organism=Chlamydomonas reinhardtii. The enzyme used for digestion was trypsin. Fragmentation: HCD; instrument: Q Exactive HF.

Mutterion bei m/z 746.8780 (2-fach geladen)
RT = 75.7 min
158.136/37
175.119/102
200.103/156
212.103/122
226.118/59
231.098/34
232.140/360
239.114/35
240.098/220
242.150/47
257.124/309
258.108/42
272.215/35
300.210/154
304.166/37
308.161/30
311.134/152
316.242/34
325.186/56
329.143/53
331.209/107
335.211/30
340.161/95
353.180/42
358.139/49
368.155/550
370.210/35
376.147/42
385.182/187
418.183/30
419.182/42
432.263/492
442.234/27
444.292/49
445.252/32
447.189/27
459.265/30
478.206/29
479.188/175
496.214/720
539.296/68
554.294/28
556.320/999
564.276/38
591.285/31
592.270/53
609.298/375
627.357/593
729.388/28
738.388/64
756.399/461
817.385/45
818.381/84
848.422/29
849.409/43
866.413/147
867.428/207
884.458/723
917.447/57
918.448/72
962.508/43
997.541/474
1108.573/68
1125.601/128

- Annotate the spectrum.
  175.119 y1 +R | 232.140 y2 +G | 331.209 y3 +V | 459.265 y4 +Q | 556.320 y5 +P | 627.357 y6 +A | 756.399 y7 +E | 884.458 y8 +Q | 997.541 y9 +L | 1125.601 y10 +Q | 240.098 b3 +[-17.0265]-QGA | 368.155 b4 +Q | 496.214 b5 +Q | 609.298 b6 +L | 539.296 y5-NH3 | 738.388 y7-H2O | 867.428 y8-NH3 | 1108.573 y10-NH3 | 554.294 y10-H2O++ | 478.206 b5-H2O | 479.188 b5-NH3 | 591.285 b6-H2O | 592.270 b6-NH3 | 212.103 a3 | 340.161 a4 | 200.103 internal-AQ | 226.118 internal-PQ | 242.150 internal-QL | 257.124 internal-QQ | 258.108 internal-QE | 311.134 internal-QEA-H2O | 325.186 internal-PQV | 329.143 internal-QEA | 370.210 internal-QQL | 385.182 internal-GAQQ

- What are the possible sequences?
  [-17.0265]-QGAQQLQEAPQVGR [confident]